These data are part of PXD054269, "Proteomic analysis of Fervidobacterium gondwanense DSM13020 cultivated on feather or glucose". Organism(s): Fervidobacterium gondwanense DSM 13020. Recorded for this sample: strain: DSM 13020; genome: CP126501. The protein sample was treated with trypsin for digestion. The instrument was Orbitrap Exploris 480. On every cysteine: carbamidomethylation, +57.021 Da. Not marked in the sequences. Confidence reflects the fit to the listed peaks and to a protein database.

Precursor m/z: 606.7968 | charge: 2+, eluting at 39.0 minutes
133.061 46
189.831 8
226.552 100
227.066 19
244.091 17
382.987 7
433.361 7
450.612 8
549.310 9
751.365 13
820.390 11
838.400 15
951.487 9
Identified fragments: 133.06 is y1 +N | 549.31 is b5 | 751.37 is b7 +SD | 838.40 is b8 +S | 951.49 is b9 +L | 244.09 is y2-18 | 820.39 is b8-18
Proposed sequence: NLIHASDSLEN, 0.99
Monoisotopic mass: 1211.5782 Da
Explained intensity: 45%
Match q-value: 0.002
Taxon: Fervidobacterium gondwanense
Observed mass: 1211.579 Da
Termini: one end was not made by the enzyme